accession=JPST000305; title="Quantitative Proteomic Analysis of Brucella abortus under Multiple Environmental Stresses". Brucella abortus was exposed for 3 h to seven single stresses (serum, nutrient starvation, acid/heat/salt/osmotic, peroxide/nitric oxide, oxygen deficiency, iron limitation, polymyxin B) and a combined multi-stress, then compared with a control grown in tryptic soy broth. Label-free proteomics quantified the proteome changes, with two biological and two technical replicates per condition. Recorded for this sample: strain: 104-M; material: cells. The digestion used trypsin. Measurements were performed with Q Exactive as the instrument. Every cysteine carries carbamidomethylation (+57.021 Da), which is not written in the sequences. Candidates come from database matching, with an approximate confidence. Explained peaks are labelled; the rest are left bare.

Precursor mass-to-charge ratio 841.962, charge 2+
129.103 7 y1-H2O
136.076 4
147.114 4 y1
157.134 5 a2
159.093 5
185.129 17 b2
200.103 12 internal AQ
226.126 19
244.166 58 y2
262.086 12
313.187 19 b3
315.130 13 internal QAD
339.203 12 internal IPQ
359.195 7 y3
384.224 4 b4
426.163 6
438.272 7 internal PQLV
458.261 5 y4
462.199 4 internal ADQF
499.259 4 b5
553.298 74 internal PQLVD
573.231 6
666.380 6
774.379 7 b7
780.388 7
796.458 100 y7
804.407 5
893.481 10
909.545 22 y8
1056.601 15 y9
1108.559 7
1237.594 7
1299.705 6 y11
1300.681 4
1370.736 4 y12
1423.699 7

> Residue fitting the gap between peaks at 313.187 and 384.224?
Peak-to-peak difference 71.037; matches alanine (A), residue mass 71.037.

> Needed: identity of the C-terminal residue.
It is lysine (K).

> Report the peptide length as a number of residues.
It has 15 residues.

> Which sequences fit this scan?
LAQADQFIPQLVDPK
P(correct): 0.99
Close rivals: n/a

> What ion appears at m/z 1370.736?
m/z 1370.736 is assigned as y12, that is, the last 12 residues (ADQFIPQLVDPK), charge 1+.

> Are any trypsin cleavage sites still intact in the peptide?
No, none.